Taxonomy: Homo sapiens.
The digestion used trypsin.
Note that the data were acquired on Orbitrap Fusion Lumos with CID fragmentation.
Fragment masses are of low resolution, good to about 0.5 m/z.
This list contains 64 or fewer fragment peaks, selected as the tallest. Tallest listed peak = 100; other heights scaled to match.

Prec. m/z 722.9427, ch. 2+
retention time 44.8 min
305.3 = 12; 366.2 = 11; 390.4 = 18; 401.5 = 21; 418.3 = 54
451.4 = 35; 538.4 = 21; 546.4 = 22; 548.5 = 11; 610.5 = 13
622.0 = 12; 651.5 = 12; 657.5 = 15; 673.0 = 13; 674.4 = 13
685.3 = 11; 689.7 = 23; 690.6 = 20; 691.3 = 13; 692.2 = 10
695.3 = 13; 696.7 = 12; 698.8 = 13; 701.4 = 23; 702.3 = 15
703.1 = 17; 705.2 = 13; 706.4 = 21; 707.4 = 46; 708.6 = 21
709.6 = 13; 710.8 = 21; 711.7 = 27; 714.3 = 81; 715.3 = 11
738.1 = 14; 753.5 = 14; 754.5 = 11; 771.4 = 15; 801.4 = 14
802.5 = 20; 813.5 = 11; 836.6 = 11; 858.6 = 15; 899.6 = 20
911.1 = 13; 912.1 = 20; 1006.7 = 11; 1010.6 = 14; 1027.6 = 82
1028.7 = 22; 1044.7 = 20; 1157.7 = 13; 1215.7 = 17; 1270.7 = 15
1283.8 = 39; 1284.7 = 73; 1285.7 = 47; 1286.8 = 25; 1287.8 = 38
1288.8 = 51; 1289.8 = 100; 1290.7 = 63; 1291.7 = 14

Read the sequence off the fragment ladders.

The neutral mass calculated from the precursor m/z 722.9427 and charge 2+ is 1443.871 Da.

y ions read from the C-terminal end; the starting point is water plus a proton (19.018):
y? 771.4: +752.4 = residues left unassigned
y? 899.6: +128.2 = Q
y? 1027.6: +128.0 = Q
The last y ion falls 417.3 short of MH+, which corresponds to L/I with the terminal +304.21

The b ions, taken from the N-terminus, build up from a proton (1.007):
b1 418.3: +417.3 = L/I with the terminal +304.21
b2 546.4: +128.1 = Q
b3 674.4: +128.0 = Q
b? 802.5: +128.1 = a gap that fits Q, or A + G (order open)
b? 1044.7: +242.2 = a gap that fits E + L/I, or N + Q (order open)
b? 1157.7: +113.0 = L/I
b? 1270.7: +113.0 = L/I
Last b ion to MH+ minus water: 156.2 = R

These steps get as far as [+304.2071]-LQQ{128.1}{242.2}LLR, leaving the gaps open. Each L may be isoleucine.

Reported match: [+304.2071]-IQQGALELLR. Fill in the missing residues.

Gap 128.1 -> GA (128.059)
Gap 242.2 -> LE (242.127)
The whole peptide comes to 1443.873 Da, against 1443.871 measured.

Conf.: 0.99
Peak labels: 390.4 a1, 418.3 b1, 546.4 b2, 657.5 b3-NH3, 674.4 b3, 714.3 parent-H2O++, 753.5 y7-H2O, 771.4 y7, 802.5 b5, 899.6 y8, 1010.6 y9-NH3, 1027.6 y9, 1028.7 y9 isotope, 1044.7 b7, 1157.7 b8, 1270.7 b9